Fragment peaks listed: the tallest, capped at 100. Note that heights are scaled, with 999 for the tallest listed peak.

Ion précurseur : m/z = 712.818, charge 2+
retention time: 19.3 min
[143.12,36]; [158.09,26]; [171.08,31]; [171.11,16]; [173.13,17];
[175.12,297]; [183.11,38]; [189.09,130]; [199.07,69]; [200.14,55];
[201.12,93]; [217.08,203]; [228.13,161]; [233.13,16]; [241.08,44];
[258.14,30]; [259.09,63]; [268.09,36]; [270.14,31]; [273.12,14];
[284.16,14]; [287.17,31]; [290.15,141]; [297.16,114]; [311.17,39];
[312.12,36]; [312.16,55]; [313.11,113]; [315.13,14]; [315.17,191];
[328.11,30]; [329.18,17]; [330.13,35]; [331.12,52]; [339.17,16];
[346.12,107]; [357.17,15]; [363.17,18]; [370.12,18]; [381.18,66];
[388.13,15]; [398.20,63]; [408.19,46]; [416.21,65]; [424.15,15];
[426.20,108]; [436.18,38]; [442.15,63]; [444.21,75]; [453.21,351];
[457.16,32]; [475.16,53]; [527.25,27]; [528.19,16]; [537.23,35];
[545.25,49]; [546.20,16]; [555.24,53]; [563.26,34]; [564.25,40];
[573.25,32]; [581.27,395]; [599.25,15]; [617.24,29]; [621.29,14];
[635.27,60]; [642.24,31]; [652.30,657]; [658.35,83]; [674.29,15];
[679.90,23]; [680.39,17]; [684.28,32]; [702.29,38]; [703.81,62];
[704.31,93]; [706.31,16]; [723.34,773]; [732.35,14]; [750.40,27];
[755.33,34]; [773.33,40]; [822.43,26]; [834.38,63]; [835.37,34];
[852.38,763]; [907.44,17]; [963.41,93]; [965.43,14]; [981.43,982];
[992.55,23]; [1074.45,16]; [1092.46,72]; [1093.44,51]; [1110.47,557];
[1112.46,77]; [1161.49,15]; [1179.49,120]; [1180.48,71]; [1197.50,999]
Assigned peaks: y1 +R = 175.12 | y2 +D = 290.15 | y3 +Y = 453.21 | y4 +Q = 581.27 | y5 +A = 652.30 | y6 +A = 723.34 | y7 +E = 852.38 | y8 +E = 981.43 | y9 +E = 1110.47 | y10 +S = 1197.50 | y10++ = 599.25 | b3 +GGI = 228.13 | b4 +S = 315.17 | b5 +E = 444.21 | b6 +E = 573.25 | b7 +E = 702.29 | b8 +A = 773.33 | y1-NH3 = 158.09 | y2-NH3 = 273.12 | y3-NH3 = 436.18 | y4-H2O = 563.26 | y4-NH3 = 564.25 | y5-NH3 = 635.27 | y6-NH3 = 706.31 | y7-H2O = 834.38 | y8-H2O = 963.41 | y9-H2O = 1092.46 | y9-NH3 = 1093.44 | y10-H2O = 1179.49 | y10-NH3 = 1180.48 | b4-H2O = 297.16 | b5-H2O = 426.20 | b6-H2O = 555.24 | b7-H2O = 684.28 | b8-H2O = 755.33 | a3 = 200.14 | a4 = 287.17 | a5 = 416.21 | a6 = 545.25 | a7 = 674.29 | precursor-H2O++ = 703.81 | internal GI-CO = 143.12 | internal GI = 171.11 | internal IS-CO = 173.13 | internal IS-H2O = 183.11 | internal SE-CO = 189.09 | internal SE-H2O = 199.07 | internal IS = 201.12 | internal SE = 217.08 | internal EE-H2O = 241.08 | internal GIS = 258.14 | internal EE = 259.09 | internal EEA-H2O = 312.12 | internal SEE-H2O = 328.11 | internal EEA = 330.13 | internal SEE = 346.12 | internal AQY = 363.17 | internal EEE-H2O = 370.12 | internal EEE = 388.13 | internal SEEE = 475.16 | precursor-H2O++ iso1 = 704.31
First choice: GGISEEEAAQYDR, 0.99
Mods: none
Chemical formula: C58H89N17O25
Matched intensity: 87%
Bond coverage: 10 of 12
Protein match: SUMO-activating enzyme subunit 1 (SAE1, Q9UBE0)
Residues the ladder does not order: G1-I3

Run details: The origin of the sample is Homo sapiens. Method used for fragmentation: HCD.